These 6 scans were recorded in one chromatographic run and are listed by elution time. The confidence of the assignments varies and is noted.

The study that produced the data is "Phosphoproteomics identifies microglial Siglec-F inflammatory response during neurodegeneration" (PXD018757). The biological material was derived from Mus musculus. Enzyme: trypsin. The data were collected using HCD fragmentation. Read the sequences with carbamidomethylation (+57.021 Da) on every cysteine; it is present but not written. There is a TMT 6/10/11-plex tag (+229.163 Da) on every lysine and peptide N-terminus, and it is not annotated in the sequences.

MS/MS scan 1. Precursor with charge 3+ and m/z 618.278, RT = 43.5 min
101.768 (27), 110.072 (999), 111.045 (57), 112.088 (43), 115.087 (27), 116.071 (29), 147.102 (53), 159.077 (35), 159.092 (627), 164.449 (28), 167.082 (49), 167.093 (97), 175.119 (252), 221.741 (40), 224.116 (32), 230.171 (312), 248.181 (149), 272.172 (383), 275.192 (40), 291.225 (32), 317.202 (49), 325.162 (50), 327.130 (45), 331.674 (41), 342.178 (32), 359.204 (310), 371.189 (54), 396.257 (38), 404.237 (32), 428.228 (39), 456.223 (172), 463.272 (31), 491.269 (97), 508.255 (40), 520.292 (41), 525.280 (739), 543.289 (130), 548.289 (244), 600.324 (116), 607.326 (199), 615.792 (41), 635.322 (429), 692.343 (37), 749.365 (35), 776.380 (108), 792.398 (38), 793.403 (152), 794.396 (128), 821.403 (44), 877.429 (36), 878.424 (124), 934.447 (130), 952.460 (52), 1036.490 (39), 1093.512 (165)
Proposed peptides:
  SSSGSWGTGGHPS(+79.97)PSR [secure]
Chemical formula: C71[13C]4H115N23[15N]O29P
Intensity explained: 73%
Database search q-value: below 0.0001
From protein: Transcription factor 4 (Tcf4, Q60722)
Fragment assignments: immonium H = 110.07, immonium R-NH3 = 112.09, GT internal = 159.08, immonium W = 159.09, y1 = 175.12, tag ion = 230.17, b1 = 317.20, y6-H3PO4 2+ = 331.67, y3-NH3 = 342.18, y3 = 359.20, b2 = 404.24, y4-H3PO4 = 428.23, a3 = 463.27, b3 = 491.27, a4 = 520.29, y5-H3PO4 = 525.28, b4 = 548.29, a5 = 607.33, b11 2+ = 615.79, b5 = 635.32, y8-H3PO4 = 776.38, a6 = 793.40, b6 = 821.40, y9-H3PO4 = 877.43, b7 = 878.42, y10-H3PO4 = 934.45, b9 = 1036.49, b10 = 1093.51

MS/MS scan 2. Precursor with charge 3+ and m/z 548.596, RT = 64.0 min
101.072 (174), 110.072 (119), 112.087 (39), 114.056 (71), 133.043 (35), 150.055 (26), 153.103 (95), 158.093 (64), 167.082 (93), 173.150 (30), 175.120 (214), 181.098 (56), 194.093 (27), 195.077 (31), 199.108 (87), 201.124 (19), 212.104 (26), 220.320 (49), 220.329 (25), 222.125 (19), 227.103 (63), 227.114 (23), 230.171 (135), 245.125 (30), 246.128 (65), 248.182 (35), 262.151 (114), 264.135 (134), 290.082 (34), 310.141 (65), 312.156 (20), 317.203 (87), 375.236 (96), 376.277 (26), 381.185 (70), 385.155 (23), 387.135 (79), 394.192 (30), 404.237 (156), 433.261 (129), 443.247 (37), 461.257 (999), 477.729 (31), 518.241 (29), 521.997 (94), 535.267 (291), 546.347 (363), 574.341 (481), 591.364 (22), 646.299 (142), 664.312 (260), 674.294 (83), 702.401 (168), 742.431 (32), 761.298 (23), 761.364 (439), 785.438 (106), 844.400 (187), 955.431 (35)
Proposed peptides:
  SSGLQT(+79.97)PECLSR [secure]
Chemical formula: C61[13C]4H112N18[15N]O26PS
Intensity explained: 78%
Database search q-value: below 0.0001
From protein: Forkhead box protein K1 (Foxk1, P42128)
Fragment assignments: immonium Q = 101.07, immonium R-NH3 = 112.09, immonium C(cam) = 133.04, y1-NH3 = 158.09, y1 = 175.12, PE-CO internal = 199.11, LS internal = 201.12, PE internal = 227.10, tag ion = 230.17, y2-NH3 = 245.13, y2 = 262.15, EC internal = 290.08, b1 = 317.20, y3 = 375.24, y6 2+ = 381.19, PEC internal = 387.14, b2 = 404.24, a3 = 433.26, b3-H2O = 443.25, b3 = 461.26, y4-NH3 = 518.24, y4 = 535.27, a4 = 546.35, b4 = 574.34, y5-H2O = 646.30, y5 = 664.31, b5 = 702.40, y6 = 761.36, b6-H3PO4 = 785.44, y7-H3PO4 = 844.40

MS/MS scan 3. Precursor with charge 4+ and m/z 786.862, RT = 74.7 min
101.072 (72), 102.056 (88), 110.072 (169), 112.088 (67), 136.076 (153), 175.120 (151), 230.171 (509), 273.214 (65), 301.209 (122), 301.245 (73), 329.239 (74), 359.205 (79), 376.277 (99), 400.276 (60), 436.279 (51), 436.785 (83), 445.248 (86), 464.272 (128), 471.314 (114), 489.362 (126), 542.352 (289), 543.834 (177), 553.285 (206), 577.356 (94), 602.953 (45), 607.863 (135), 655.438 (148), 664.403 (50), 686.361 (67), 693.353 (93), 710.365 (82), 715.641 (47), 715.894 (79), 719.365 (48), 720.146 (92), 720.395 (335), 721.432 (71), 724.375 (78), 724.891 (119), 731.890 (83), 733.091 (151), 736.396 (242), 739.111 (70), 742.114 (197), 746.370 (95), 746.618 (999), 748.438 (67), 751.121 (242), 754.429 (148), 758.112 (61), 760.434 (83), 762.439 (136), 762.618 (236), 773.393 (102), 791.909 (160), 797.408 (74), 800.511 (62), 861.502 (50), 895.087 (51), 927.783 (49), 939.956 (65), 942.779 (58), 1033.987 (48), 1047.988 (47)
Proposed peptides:
  AYLQGVAEDRDY(+79.97)M(+15.99)SDSEVSSTRPSR [favoured]
  AYLQGVAEDRDYM(+15.99)S(+79.97)DSEVSSTRPSR [outside chance]
The peaks do not settle the modification site.
From protein: Protein piccolo (Pclo, Q9QYX7)
Fragment assignments for the first candidate: immonium Q = 101.07, immonium E = 102.06, immonium R-NH3 = 112.09, immonium Y = 136.08, y1 = 175.12, tag ion = 230.17, a1 = 273.21, b1 = 301.21, y3 = 359.21, a2 = 436.28, y8 2+ = 445.25, b2 = 464.27, y10 2+ = 553.29, b3 = 577.36, y6-NH3 = 686.36, b11 2+ = 724.38, b5 = 762.44, y7-NH3 = 773.39, b6 = 861.50

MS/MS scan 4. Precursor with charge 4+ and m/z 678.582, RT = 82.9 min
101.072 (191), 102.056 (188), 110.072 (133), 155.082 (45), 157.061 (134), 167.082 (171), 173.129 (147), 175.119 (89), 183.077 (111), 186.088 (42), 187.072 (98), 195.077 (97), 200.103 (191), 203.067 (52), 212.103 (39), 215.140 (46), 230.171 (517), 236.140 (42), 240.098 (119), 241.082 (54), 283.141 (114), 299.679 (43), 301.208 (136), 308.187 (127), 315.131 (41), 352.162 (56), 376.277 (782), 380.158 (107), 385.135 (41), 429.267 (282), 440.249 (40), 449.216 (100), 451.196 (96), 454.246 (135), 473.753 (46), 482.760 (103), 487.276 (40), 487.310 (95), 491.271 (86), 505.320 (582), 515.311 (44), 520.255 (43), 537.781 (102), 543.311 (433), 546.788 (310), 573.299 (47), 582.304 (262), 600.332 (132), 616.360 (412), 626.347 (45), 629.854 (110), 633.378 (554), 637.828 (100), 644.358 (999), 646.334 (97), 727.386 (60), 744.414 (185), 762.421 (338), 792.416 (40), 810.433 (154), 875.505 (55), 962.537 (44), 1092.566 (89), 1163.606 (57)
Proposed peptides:
  AQNTPS(+79.97)PGQAQADSSSLEQEK [secure]
Chemical formula: C103[13C]8H182N29[15N]2O45P
Intensity explained: 67%
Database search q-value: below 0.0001
From protein: Myotubularin-related protein 5 (Sbf1, Q6ZPE2)
Fragment assignments: immonium Q = 101.07, immonium E = 102.06, PG internal = 155.08, GQ internal = 186.09, AD internal = 187.07, QA internal = 200.10, DS internal = 203.07, tag ion = 230.17, PGQ internal = 283.14, b1 = 301.21, y3-H2O 2+ = 308.19, QAD internal = 315.13, y1 = 376.28, b2 = 429.27, y2-H2O = 487.31, y2 = 505.32, a3 = 515.31, b3 = 543.31, a4 = 616.36, b4-H2O = 626.35, y3 = 633.38, b4 = 644.36, y4-H2O = 744.41, y4 = 762.42, b6-H3PO4 = 810.43, y5 = 875.51, y6 = 962.54, b9-H3PO4 = 1092.57, b10-H3PO4 = 1163.61

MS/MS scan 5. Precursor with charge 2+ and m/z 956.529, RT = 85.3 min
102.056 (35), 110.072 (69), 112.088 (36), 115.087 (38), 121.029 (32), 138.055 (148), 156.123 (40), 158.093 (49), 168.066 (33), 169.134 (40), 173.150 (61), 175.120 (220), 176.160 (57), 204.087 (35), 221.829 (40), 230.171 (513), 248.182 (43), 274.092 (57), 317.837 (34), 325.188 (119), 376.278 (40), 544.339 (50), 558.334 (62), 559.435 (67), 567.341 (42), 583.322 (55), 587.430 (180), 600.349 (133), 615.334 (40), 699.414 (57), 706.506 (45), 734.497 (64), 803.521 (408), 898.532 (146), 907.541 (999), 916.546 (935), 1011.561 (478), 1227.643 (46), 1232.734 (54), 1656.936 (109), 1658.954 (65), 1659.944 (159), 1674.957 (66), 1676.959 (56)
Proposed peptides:
  KFS(+79.97)PSQVPVQTR [secure]
Chemical formula: C77[13C]8H141N20[15N]2O25P
Intensity explained: 58%
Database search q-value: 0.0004
From protein: Calmodulin-regulated spectrin-associated protein 3 (Camsap3, Q80VC9)
Fragment assignments: immonium R-NH3 = 112.09, y1-NH3 = 158.09, y1 = 175.12, tag ion = 230.17, QVP internal = 325.19, b6-H3PO4 2+ = 558.33, a1 = 559.44, y5-NH3 = 583.32, b1 = 587.43, y5 = 600.35, y6 = 699.41, a2 = 706.51, b2 = 734.50, b3-H3PO4 = 803.52, precursor-H3PO4 2+ = 907.54, y9 = 1011.56, y11-H3PO4 = 1227.64

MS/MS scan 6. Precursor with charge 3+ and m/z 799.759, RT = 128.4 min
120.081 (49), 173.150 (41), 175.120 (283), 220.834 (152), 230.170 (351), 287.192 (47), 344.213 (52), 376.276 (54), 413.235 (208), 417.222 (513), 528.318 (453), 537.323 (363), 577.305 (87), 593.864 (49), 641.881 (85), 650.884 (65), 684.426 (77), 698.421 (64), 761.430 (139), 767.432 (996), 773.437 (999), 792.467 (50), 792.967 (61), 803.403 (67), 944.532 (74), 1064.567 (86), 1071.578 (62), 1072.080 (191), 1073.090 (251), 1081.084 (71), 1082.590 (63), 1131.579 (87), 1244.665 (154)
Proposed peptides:
  GGS(+79.97)LKGDIGGLTSALDNQR [secure]
Chemical formula: C92[13C]8H172N27[15N]2O36P
Intensity explained: 40%
From protein: Voltage-dependent R-type calcium channel subunit alpha-1E (Cacna1e, Q61290)
Fragment assignments: y1 = 175.12, tag ion = 230.17, b1 = 287.19, b2 = 344.21, b3-H3PO4 = 413.24, y3 = 417.22, b7-H3PO4 2+ = 528.32, b7 2+ = 577.31, b10-H3PO4 2+ = 641.88, b11-H3PO4 2+ = 698.42, b13-H3PO4 2+ = 792.47, b13-H3PO4 2+ isotope = 792.97, y7 = 803.40, y11 = 1131.58, y12 = 1244.67